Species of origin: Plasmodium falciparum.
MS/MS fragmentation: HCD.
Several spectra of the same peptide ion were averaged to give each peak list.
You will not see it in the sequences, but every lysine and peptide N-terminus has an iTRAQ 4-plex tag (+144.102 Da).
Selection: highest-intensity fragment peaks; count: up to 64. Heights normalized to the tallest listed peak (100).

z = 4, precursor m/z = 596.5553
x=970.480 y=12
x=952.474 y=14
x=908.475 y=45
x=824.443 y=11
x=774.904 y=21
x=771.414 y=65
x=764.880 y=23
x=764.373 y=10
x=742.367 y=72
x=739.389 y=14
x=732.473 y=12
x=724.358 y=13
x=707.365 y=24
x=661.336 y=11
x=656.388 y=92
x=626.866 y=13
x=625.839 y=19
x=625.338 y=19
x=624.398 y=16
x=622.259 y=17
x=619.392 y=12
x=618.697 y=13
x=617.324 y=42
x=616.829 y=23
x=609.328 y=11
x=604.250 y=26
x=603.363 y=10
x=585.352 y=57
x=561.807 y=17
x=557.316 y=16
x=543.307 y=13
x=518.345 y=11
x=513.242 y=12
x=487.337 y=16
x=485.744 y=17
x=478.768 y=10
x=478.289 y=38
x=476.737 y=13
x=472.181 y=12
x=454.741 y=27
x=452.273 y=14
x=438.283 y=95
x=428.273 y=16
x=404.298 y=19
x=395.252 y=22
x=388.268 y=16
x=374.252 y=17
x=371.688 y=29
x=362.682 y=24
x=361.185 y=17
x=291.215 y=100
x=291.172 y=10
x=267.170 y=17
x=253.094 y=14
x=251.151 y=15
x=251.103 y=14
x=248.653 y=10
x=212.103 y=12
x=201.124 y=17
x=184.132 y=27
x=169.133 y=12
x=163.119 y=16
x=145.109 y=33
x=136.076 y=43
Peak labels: 291.215 (y1), 438.283 (y2), 585.352 (y3), 656.388 (y4), 771.414 (y5), 908.475 (y6), 454.741 (y6++), 561.807 (y8++), 625.839 (y9++), 707.365 (y10++), 764.880 (y11++), 395.252 (b2), 248.653 (b3++), 742.367 (b5), 371.688 (b5++), 970.480 (b7), 485.744 (b7++), 616.829 (y9-H2O++), 617.324 (y9-NH3++), 478.289 (b3-H2O), 609.328 (b4-H2O), 724.358 (b5-H2O), 362.682 (b5-H2O++), 952.474 (b7-H2O), 476.737 (b7-H2O++), 251.151 (int LH), 253.094 (int HD), 136.076 (immonium Y), 145.109 (cleaved tag)
Potential peptides:
  LHTMDIDYQTLHDAFFK - 99%
Modified residues: only the fixed ones; Molecular formula: C104[13C]6H163N25[15N]2O30S; Explained intensity: 66%; Order not shown by the fragments: L1-H2, M4-D5, T10-L11